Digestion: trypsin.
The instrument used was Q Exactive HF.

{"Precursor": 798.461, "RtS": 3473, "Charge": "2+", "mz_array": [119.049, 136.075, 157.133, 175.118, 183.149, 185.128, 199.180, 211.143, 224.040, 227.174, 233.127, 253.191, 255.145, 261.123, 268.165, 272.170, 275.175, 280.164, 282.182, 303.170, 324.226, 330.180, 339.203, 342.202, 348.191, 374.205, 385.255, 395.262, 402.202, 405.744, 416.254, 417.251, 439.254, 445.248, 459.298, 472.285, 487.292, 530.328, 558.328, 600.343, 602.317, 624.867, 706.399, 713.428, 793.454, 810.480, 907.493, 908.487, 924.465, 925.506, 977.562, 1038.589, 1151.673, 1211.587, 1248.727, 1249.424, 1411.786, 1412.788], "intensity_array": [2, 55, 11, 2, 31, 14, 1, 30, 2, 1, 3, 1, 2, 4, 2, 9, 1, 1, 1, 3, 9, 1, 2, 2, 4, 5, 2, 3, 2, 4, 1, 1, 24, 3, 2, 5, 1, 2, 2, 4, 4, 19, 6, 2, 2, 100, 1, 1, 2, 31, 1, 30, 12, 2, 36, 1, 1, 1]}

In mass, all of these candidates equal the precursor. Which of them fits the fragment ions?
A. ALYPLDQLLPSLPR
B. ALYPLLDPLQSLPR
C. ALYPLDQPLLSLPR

B. Per candidate, the matched b and y ions number 14 for A, 19 for B and 14 for C.

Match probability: 99%
Peak assignments: y1 at 175.118 | y2 at 272.170 | y3 at 385.255 | y4 at 472.285 | y5 at 600.343 | y6 at 713.428 | y7 at 810.480 | y7^2 at 405.744 | y8 at 925.506 | y9 at 1038.589 | y10 at 1151.673 | y11 at 1248.727 | y11^2 at 624.867 | y12 at 1411.786 | y12^2 at 706.399 | b2 at 185.128 | b3 at 348.191 | b4 at 445.248 | b5 at 558.328 | y2-NH3 at 255.145 | y7-NH3 at 793.454 | y8-H2O at 907.493 | y8-NH3 at 908.487 | b3-H2O at 330.180 | a2 at 157.133 | a4 at 417.251 | a5 at 530.328 | internal-PL-CO at 183.149 | internal-LL-CO at 199.180 | internal-PL at 211.143 | internal-LL at 227.174 | internal-YP-CO at 233.127 | internal-YP at 261.123 | internal-PLL at 324.226 | internal-PLQ at 339.203 | internal-LLD at 342.202 | internal-LYP at 374.205 | internal-PLLD at 439.254 | internal-LYPL at 487.292 | Y immonium at 136.075 | y12 isotope at 1412.788